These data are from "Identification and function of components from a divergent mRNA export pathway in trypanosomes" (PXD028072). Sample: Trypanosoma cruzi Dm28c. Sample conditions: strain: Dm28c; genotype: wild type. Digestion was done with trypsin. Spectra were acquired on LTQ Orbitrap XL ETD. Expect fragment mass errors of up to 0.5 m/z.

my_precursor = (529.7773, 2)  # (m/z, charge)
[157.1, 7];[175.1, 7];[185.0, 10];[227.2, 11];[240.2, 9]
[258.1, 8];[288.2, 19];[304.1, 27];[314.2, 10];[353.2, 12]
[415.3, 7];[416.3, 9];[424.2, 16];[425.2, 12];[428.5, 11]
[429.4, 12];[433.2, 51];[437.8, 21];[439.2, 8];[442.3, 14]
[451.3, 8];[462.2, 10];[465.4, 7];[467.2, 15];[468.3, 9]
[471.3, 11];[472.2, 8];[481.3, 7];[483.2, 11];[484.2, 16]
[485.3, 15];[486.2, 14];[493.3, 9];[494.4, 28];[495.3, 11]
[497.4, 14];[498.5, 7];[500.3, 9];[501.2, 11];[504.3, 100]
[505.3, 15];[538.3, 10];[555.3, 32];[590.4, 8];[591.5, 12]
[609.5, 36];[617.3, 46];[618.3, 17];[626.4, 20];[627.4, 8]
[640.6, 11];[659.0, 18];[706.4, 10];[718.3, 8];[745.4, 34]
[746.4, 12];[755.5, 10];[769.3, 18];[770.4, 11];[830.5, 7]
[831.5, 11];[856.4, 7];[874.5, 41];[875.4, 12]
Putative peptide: ALEQLAEER
ID confidence: 99%
Also possible: none found
Mods: none; Mass error: -0.3 ppm; Matched intensity: 55%; Bond coverage: 8 of 8; Measured neutral mass: 1057.540 Da; Residues whose order the peaks leave open: none
Matched peaks: y1+ (175.1); y2+ (304.1); y3+ (433.2); y4+ (504.3); y5+ (617.3); y6+ (745.4); y7+ (874.5); y7++ (437.8); y8++ (494.4); b2+ (185.0); b3+ (314.2); b4+ (442.3); b5+ (555.3); b6+ (626.4); b7+ (755.5); y3-H2O+ (415.3); y7-H2O+ (856.4); b4-H2O+ (424.2); b5-NH3+ (538.3); y4+ M+1 (505.3); y5+ M+1 (618.3); b6+ M+1 (627.4); y6+ M+1 (746.4); y7+ M+1 (875.4)